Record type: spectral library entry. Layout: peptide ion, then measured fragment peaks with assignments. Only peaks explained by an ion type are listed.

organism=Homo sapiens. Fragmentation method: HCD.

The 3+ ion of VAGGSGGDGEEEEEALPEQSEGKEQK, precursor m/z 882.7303
129.102: 8 (y1-18)
143.118: 31 (a2)
147.113: 5 (y1)
171.113: 24 (b2)
199.108: 7 (PE-28 internal)
202.082: 5 (GGS internal)
227.102: 11 (PE internal)
228.134: 7 (b3)
241.082: 10 (EE-18 internal)
257.161: 7 (y2-18)
258.145: 6 (y2-17)
259.092: 17 (EE internal)
275.171: 6 (y2)
355.161: 11 (PEQ internal)
370.123: 7 (EEE-18 internal)
386.203: 7 (y3-18)
388.134: 6 (EEE internal)
404.213: 6 (y3)
571.237: 5 (PEQSE internal)
571.771: 5 (y10-17(2+))
580.283: 43 (y10(2+))
589.330: 22 (y5)
718.373: 8 (y6)
805.405: 22 (y7)
916.361: 6 (b11)
916.438: 10 (y8-17)
933.462: 12 (y8)
1045.405: 6 (b12)
1062.506: 8 (y9)
1141.548: 7 (y10-18)
1142.542: 8 (y10-17)
1159.558: 100 (y10)
1174.448: 6 (b13)
1272.642: 13 (y11)
1343.679: 8 (y12)
Assignment confidence: confident, 99%

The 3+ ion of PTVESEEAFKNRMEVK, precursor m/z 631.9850
129.102: 19 (y1-18)
130.086: 9 (y1-17)
147.112: 18 (y1)
171.113: 36 (a2)
173.128: 10 (TV-28 internal)
181.097: 27 (b2-18)
199.108: 45 (b2)
201.122: 4 (TV internal)
246.181: 22 (y2)
280.166: 17 (b3-18)
427.219: 9 (b4)
690.849: 7 (y11(2+))
734.365: 33 (y12(2+))
734.867: 38 (y12(2+) iso1)
758.398: 4 (y6-18)
776.400: 15 (y6)
789.882: 19 (y13-18(2+))
798.887: 53 (y13(2+))
799.386: 64 (y13(2+) iso1)
824.889: 12 (b14(2+))
839.416: 4 (y14-18(2+))
839.909: 12 (y14-17(2+))
848.422: 100 (y14(2+))
889.942: 9 (y15-18(2+))
890.431: 18 (y15-17(2+))
898.945: 98 (y15(2+))
1051.575: 11 (y8)
Assignment confidence: confident, 99%

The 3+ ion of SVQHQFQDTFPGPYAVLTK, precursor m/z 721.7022
120.081: 78 (imm. F)
147.112: 8 (y1)
155.081: 9 (PG internal)
159.113: 11 (a2)
187.108: 7 (b2)
249.123: 31 (TF internal)
396.235: 13 (y7(2+))
473.273: 49 (y9(2+))
486.233: 16 (PGPYA internal)
527.244: 12 (b9-18(2+))
527.737: 10 (b9-17(2+))
536.245: 13 (b9(2+))
580.284: 13 (b5)
585.304: 21 (PGPYAV internal)
727.353: 14 (b6)
791.464: 19 (y7)
831.452: 10 (y8-17)
848.483: 24 (y8)
855.409: 12 (b7)
945.539: 100 (y9)
970.437: 11 (b8)
1053.475: 21 (b9-18)
1071.488: 10 (b9)
1218.552: 10 (b10)
Assignment confidence: confident, 99%

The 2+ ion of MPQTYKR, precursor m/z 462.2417
136.076: 1 (imm. Y)
175.119: 14 (y1)
198.123: 3 (PQ-28 internal)
201.105: 6 (a2)
226.118: 10 (PQ internal)
229.100: 3 (b2)
303.213: 3 (y2)
327.166: 2 (PQT internal)
339.149: 1 (b3-18)
339.189: 8 (y5-18(2+))
339.683: 11 (y5-17(2+))
348.195: 5 (y5(2+))
357.158: 4 (b3)
387.716: 11 (y6-18(2+))
396.721: 100 (y6(2+))
453.236: 5 (parent-18(2+))
466.277: 8 (y3)
549.313: 1 (y4-18)
550.300: 1 (y4-17)
567.325: 37 (y4)
618.324: 2 (PQTYK internal)
677.373: 5 (y5-18)
678.358: 7 (y5-17)
695.383: 39 (y5)
774.426: 1 (y6-18)
775.413: 3 (y6-17)
792.435: 53 (y6)
Assignment confidence: confident, 99%